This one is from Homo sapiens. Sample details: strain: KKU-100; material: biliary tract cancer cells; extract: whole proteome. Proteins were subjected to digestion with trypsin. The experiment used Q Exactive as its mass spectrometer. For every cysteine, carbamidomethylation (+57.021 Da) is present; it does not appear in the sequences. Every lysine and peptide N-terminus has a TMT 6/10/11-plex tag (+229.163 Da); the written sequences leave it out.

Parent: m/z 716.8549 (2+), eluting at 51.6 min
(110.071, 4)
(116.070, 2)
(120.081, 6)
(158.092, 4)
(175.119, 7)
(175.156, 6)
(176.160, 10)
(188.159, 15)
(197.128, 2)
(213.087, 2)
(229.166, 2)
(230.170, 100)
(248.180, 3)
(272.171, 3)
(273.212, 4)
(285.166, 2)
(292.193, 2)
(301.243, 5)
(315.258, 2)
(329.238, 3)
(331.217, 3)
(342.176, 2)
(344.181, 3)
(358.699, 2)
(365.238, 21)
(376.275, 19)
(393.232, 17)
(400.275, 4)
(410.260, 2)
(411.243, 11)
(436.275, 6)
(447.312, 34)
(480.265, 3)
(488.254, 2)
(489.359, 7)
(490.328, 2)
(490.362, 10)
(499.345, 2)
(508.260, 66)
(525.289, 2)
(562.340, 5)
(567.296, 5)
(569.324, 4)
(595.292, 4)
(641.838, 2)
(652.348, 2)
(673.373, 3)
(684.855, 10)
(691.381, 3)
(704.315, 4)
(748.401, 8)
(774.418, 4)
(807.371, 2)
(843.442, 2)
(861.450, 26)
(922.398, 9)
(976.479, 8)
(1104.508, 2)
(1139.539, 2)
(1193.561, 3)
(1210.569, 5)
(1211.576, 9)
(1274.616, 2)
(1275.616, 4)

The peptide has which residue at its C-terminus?
K (lysine).

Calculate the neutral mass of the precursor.
That works out to 1431.695 Da: (m/z − 1.00728) × 2.

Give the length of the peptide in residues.
Residues: 8.

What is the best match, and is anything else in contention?
#1 YN(deam)SM(ox)EDAK (99%)

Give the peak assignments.
230.170 = whole tag, 365.238 = a1, 376.275 = y1, 393.232 = b1, 447.312 = y2, 480.265 = a2, 508.260 = b2, 562.340 = y3, 567.296 = a3, 595.292 = b3, 673.373 = y4-H2O, 684.855 = precursor-CH4SO++, 691.381 = y4, 774.418 = y5-CH4SO, 807.371 = b5-CH4SO, 861.450 = y6-CH4SO, 922.398 = b6-CH4SO, 976.479 = y7-CH4SO

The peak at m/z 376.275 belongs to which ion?
m/z 376.275, ion y1, the last residue (K), charge 1+.